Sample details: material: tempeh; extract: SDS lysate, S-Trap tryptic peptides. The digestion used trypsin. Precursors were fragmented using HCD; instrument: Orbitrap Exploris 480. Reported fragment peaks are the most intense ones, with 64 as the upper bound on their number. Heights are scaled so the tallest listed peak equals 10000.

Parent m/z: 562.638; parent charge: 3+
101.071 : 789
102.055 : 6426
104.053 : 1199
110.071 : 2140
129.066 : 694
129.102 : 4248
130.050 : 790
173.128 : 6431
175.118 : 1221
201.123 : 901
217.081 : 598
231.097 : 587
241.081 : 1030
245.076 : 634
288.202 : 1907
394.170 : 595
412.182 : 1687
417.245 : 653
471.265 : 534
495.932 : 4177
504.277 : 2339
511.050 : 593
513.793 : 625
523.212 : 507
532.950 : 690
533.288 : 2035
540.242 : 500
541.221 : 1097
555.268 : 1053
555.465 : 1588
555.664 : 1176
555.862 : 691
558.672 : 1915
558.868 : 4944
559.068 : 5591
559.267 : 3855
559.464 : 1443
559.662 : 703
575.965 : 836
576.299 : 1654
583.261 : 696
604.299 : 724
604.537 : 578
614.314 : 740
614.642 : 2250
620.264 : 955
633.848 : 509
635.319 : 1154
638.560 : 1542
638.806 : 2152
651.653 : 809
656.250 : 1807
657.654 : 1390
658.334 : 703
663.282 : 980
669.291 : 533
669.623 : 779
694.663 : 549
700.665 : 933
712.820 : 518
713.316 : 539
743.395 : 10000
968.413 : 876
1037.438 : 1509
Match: SIPVRKEDEVQVMR (low)
Observed mass: 1684.892 Da
Peak annotations:
743.395  y12++
173.128  a2
102.055  E immonium
495.932  y12+++
533.288  y4
175.118  y1
104.053  M immonium
201.123  b2
101.071  Q immonium